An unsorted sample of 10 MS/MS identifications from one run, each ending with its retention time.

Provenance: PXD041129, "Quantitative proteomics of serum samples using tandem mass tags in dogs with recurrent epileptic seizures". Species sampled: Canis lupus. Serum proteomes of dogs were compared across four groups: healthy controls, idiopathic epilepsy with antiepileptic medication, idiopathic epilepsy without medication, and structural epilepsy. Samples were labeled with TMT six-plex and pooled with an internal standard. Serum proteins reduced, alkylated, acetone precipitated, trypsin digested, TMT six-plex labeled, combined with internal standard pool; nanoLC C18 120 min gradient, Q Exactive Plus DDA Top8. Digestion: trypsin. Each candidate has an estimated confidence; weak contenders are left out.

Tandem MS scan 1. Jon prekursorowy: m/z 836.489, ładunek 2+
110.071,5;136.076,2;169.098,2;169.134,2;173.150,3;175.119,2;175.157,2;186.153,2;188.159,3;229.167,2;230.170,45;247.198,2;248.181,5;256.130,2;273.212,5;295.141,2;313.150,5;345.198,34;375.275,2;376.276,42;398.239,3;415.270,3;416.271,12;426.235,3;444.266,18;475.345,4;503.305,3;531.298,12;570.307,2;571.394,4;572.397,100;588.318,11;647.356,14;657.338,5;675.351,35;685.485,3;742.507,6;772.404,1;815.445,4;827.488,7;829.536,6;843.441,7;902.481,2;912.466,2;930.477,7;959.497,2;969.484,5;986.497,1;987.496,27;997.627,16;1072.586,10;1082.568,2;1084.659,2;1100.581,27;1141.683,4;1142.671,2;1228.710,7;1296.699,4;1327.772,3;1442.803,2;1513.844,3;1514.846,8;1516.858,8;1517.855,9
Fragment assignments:
376.276,y1
475.345,y2
572.397,y3
685.485,y4
742.507,y5
829.536,y6
415.270,y6^2
997.627,y8
1084.659,y9
1141.683,y10
1228.710,y11
1327.772,y12
345.198,b1
444.266,b2
531.298,b3
588.318,b4
675.351,b5
772.404,b6
843.441,b7
930.477,b8
987.496,b9
1100.581,b10
1296.699,b12
570.307,b4-H2O
657.338,b5-H2O
912.466,b8-H2O
969.484,b9-H2O
1082.568,b10-H2O
416.271,a2
503.305,a3
647.356,a5
815.445,a7
902.481,a8
959.497,a9
1072.586,a10
827.488,precursor-H2O^2
169.098,internal PA
256.130,internal SPA
313.150,internal GSPA
426.235,internal PASGI
230.170,intact tag
Proposed sequence: [TMT6plex]-DVSGSPASGIPVK[TMT6plex] - firm, 99%
Elution time: 62.3 minutes

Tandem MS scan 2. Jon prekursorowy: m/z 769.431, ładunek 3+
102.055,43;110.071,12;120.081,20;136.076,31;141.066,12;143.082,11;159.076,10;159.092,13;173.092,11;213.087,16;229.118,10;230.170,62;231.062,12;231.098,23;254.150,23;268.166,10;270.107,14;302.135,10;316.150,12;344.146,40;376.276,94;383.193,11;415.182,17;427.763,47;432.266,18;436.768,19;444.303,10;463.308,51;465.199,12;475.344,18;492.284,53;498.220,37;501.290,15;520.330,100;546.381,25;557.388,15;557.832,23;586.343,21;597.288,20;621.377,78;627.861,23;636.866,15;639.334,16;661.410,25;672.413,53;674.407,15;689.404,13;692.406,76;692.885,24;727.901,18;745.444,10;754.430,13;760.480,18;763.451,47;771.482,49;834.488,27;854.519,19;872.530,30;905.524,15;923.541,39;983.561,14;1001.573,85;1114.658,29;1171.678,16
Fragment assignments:
376.276,y1
463.308,y2
520.330,y3
621.377,y4
763.451,y6
834.488,y7
905.524,y8
444.303,b2
557.388,b3
672.413,b4
771.482,b5
872.530,b6
1001.573,b7
1114.658,b8
1171.678,b9
674.407,y5-H2O
745.444,y6-H2O
854.519,b6-H2O
983.561,b7-H2O
141.066,internal GT-H2O
143.082,internal AA
159.076,internal GT
173.092,internal AT
213.087,internal TE-H2O
229.118,internal LD
231.098,internal TE
302.135,internal TEA
316.150,internal DVT
102.055,Imm-E
230.170,intact tag
Proposed sequence: [TMT6plex]-TLLDVTELGTEAAAATGSK[TMT6plex] - firm, 99%
Elution time: 93.7 minutes

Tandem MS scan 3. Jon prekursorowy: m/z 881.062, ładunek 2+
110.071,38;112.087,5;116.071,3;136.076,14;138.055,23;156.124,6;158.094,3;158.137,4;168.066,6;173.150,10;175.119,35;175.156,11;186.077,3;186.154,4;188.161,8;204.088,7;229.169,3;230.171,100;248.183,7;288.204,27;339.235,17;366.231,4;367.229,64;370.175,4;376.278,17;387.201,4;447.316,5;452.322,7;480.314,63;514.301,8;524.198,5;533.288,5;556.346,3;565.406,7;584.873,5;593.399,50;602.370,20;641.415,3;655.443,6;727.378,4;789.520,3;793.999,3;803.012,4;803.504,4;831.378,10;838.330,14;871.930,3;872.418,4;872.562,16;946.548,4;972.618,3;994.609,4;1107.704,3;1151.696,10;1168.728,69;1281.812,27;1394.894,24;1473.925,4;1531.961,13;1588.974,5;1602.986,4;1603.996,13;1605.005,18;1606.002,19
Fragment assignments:
175.119,y1
288.204,y2
514.301,y4
1168.728,y8
584.873,y8^2
1281.812,y9
641.415,y9^2
1394.894,y10
367.229,b1
480.314,b2
593.399,b3
789.520,b5
1473.925,b9
793.999,b10^2
158.094,y1-NH3
1151.696,y8-NH3
339.235,a1
452.322,a2
565.406,a3
110.071,Imm-H
112.087,Imm-R-NH3
230.171,intact tag
Proposed sequence: [TMT6plex]-HLLPVTK[TMT6plex]PEIR - firm, 99%
Elution time: 59.0 minutes

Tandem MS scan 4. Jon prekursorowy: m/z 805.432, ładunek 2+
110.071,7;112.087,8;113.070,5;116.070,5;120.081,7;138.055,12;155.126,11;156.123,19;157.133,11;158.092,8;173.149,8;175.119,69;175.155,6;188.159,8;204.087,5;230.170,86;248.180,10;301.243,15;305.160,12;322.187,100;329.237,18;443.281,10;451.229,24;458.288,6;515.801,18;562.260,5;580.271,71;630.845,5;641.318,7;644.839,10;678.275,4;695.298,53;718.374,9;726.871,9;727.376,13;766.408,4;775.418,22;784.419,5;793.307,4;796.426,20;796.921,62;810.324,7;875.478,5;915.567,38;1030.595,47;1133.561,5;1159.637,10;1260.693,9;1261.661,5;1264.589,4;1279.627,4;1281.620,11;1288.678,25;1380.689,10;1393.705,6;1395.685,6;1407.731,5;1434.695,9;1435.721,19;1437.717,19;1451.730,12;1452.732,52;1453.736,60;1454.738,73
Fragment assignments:
175.119,y1
322.187,y2
451.229,y3
580.271,y4
695.298,y5
810.324,y6
1281.620,y8
641.318,y8^2
329.237,b1
443.281,b2
915.567,b4
458.288,b4^2
1030.595,b5
515.801,b5^2
1159.637,b6
1288.678,b7
644.839,b7^2
718.374,b8^2
158.092,y1-NH3
305.160,y2-NH3
562.260,y4-H2O
678.275,y5-NH3
793.307,y6-NH3
1264.589,y8-NH3
301.243,a1
796.426,precursor-H2O^2
796.921,precursor-NH3^2
112.087,Imm-R-NH3
120.081,Imm-F
230.170,intact tag
Proposed sequence: [TMT6plex]-VNK[TMT6plex]DDEEFR - firm, 99%
Elution time: 49.6 minutes

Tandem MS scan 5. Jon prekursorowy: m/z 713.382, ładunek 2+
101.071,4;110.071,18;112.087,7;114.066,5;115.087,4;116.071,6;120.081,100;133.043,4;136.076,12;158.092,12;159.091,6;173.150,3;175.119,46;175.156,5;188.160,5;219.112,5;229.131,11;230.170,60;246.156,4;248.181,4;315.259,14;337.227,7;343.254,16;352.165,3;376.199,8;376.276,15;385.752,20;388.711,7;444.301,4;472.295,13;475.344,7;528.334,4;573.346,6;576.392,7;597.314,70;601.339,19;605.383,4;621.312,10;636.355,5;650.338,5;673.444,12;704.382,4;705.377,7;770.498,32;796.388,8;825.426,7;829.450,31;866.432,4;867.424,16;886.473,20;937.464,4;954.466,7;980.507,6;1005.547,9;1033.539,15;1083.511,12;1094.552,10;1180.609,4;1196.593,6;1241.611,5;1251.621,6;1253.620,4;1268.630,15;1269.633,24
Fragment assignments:
175.119,y1
246.156,y2
597.314,y5
825.426,y7
954.466,y8
1083.511,y9
343.254,b1
472.295,b2
601.339,b3
829.450,b5
886.473,b6
1033.539,b7
1180.609,b8
158.092,y1-NH3
229.131,y2-NH3
376.199,y3-NH3
315.259,a1
444.301,a2
573.346,a3
1005.547,a7
704.382,precursor-H2O^2
219.112,internal FA
352.165,internal GFF
112.087,Imm-R-NH3
120.081,Imm-F
230.170,intact tag
Proposed sequence: [TMT6plex]-LEEIDGFFAR - firm, 99%
Elution time: 90.0 minutes

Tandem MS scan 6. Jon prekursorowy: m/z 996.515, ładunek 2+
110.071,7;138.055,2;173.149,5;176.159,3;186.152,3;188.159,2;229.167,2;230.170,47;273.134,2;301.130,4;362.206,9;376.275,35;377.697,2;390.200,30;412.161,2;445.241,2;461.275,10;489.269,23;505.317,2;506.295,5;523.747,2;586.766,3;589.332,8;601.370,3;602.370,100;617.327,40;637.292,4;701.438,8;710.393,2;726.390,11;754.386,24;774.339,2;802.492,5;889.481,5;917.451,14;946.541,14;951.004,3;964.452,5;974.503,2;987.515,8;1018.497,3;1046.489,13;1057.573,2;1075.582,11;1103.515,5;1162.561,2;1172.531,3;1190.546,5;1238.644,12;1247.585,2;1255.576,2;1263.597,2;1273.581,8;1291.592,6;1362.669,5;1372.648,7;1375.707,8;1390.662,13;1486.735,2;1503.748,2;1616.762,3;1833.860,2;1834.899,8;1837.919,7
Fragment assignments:
376.275,y1
505.317,y2
602.370,y3
701.438,y4
802.492,y5
946.541,y7
1075.582,y8
1238.644,y9
1375.707,y10
390.200,b1
489.269,b2
617.327,b3
754.386,b4
917.451,b5
1046.489,b6
523.747,b6^2
1103.515,b7
1190.546,b8
1291.592,b9
1390.662,b10
1616.762,b12
1057.573,y8-H2O
1486.735,y11-NH3
1172.531,b8-H2O
586.766,b8-H2O^2
1273.581,b9-H2O
637.292,b9-H2O^2
1372.648,b10-H2O
362.206,a1
461.275,a2
589.332,a3
726.390,a4
1018.497,a6
1263.597,a9
1362.669,a10
987.515,precursor-H2O^2
273.134,internal HY-CO
301.130,internal HY
110.071,Imm-H
230.170,intact tag
Proposed sequence: [TMT6plex]-C[Carbamidomethyl]VQHYEGSTVPEK[TMT6plex] - firm, 99%
Elution time: 49.1 minutes

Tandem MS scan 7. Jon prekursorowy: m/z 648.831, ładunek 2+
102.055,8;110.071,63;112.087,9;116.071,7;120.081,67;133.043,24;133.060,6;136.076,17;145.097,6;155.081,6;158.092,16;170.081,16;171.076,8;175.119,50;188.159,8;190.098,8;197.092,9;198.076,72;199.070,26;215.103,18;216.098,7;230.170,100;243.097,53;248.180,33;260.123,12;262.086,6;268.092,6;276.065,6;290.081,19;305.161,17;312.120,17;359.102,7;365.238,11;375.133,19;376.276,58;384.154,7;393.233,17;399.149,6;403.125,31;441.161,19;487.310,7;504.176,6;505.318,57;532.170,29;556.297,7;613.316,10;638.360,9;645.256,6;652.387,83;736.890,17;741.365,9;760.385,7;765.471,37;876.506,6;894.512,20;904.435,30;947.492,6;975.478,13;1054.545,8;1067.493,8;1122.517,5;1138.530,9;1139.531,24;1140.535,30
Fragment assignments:
175.119,y1
741.365,y7
393.233,b1
556.297,b2
613.316,b3
760.385,b4
904.435,b6
975.478,b7
158.092,y1-NH3
305.161,y2-NH3
365.238,a1
216.098,internal SGA
112.087,Imm-R-NH3
120.081,Imm-F
136.076,Imm-Y
230.170,intact tag
Proposed sequence: [TMT6plex]-YYGFSGAFR - firm, 99%
Elution time: 73.9 minutes

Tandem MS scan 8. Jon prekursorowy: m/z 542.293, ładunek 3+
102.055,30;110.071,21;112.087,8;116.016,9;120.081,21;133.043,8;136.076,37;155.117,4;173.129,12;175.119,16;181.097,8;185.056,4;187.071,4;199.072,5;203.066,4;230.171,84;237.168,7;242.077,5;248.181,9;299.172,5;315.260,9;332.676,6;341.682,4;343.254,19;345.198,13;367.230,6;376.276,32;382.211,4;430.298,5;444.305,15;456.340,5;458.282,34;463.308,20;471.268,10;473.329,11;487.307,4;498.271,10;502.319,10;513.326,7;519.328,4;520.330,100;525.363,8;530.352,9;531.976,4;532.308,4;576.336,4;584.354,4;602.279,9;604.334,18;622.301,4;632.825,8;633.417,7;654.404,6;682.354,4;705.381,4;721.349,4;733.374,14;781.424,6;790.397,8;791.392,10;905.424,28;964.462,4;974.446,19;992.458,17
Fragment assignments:
376.276,y1
463.308,y2
520.330,y3
633.417,y4
343.254,b1
444.305,b2
604.334,b3
733.374,b4
790.397,b5
905.424,b6
992.458,b7
502.319,y3-H2O
974.446,b7-H2O
315.260,a1
576.336,a3
705.381,a4
964.462,a7
102.055,Imm-E
133.043,Imm-C(cam)
230.171,intact tag
Proposed sequence: [TMT6plex]-ITC[Carbamidomethyl]EGDSIGSK[TMT6plex] - firm, 99%
Elution time: 58.7 minutes

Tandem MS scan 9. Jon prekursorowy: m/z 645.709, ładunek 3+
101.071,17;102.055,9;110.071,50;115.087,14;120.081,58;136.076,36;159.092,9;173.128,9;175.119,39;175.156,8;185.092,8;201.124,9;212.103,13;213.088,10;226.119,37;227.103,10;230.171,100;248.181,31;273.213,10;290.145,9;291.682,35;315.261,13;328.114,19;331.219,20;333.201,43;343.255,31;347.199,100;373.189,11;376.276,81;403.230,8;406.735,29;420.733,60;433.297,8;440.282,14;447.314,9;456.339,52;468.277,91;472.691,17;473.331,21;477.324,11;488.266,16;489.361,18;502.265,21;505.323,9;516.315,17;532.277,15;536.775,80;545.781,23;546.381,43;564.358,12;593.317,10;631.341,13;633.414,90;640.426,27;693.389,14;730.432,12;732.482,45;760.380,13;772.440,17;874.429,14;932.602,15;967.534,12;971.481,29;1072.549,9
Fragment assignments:
376.276,y1
489.361,y2
546.381,y3
633.414,y4
732.482,y5
932.602,y7
331.219,b1
468.277,b2
693.389,b4
347.199,b4^2
420.733,b5^2
502.265,b6^2
545.781,b7^2
1072.549,b7-H2O
536.775,b7-H2O^2
593.317,b8-H2O^2
440.282,a2
173.128,internal SI-CO
201.124,internal SI
226.119,internal PQ
373.189,internal PQF
101.071,Imm-Q
110.071,Imm-H
120.081,Imm-F
136.076,Imm-Y
230.171,intact tag
Proposed sequence: [TMT6plex]-THPQFYSIVSGLK[TMT6plex] - firm, 99%
Elution time: 74.8 minutes

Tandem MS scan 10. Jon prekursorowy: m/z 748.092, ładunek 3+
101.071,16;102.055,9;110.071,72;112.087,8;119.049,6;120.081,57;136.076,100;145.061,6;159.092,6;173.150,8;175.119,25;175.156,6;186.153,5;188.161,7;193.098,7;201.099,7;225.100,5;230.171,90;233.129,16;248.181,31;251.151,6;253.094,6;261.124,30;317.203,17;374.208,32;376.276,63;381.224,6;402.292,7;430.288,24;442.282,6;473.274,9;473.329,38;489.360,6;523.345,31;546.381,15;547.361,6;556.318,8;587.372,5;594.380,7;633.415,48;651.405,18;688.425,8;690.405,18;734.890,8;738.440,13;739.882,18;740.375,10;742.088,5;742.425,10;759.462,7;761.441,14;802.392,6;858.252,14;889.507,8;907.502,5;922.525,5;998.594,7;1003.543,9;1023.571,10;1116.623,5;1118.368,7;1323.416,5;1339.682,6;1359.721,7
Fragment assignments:
376.276,y1
489.360,y2
546.381,y3
633.415,y4
442.282,y6^2
998.594,y7
317.203,b1
430.288,b2
690.405,b4
761.441,b5
889.507,b6
1003.543,b7
1116.623,b8
1359.721,b10
739.882,b11-H2O^2
740.375,b11-NH3^2
402.292,a2
742.088,precursor-H2O^3
145.061,internal SG
225.100,internal DH-CO
233.129,internal PY-CO
251.151,internal HL
253.094,internal DH
261.124,internal PY
374.208,internal LPY
101.071,Imm-Q
110.071,Imm-H
136.076,Imm-Y
230.171,intact tag
742.425,precursor-H2O^3 M+1
Proposed sequence: [TMT6plex]-SLPYAQNLQDHLSGLK[TMT6plex] - firm, 99%
Elution time: 76.2 minutes